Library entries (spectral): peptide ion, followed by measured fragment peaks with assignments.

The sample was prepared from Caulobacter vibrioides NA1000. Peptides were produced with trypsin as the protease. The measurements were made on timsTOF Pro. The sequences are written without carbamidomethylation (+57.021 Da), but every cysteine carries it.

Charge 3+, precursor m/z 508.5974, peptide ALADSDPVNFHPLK
300.078  0.042,
341.144  0.032,
347.361  0.058,
357.242  0.050,
357.255  0.060 = y3,
359.254  0.028,
361.096  0.043,
371.125  0.031,
388.080  0.038,
399.173  0.063 = internal-NFH,
405.098  0.035,
413.202  0.032,
415.145  0.035 = internal-DSDP,
419.438  0.047,
440.071  0.052,
443.142  0.026,
445.228  0.031,
453.223  0.028,
456.167  0.047,
461.741  0.039,
464.600  0.028,
467.266  0.059,
468.763  0.032,
471.169  0.034,
472.256  0.046,
476.146  0.040,
476.300  0.047,
494.304  0.085 = y4,
500.619  0.038,
503.262  0.027,
525.756  0.038,
533.789  0.043 = y9^2+,
538.636  0.037,
556.242  0.034,
567.235  0.035,
568.378  0.031,
573.245  0.042 = b6,
573.782  0.043,
577.298  0.087 = y10^2+,
582.283  0.038,
585.250  0.042,
587.188  0.026,
595.297  0.268 = internal-PVNFH,
609.311  0.082,
626.792  0.038,
630.827  0.026,
632.319  0.026,
634.814  0.044 = y11^2+,
640.308  0.041,
641.375  0.067 = y5,
661.334  0.038 = y12-18^2+,
670.333  0.111 = y12^2+,
682.319  0.025,
692.324  0.037,
692.356  0.032,
739.254  0.030,
755.009  0.028,
755.415  0.292 = y6,
819.389  0.029,
854.491  0.170 = y7,
865.451  0.026,
951.536  1.000 = y8,
1067.574  0.034,
1269.614  0.109
Confidence in the match: very strong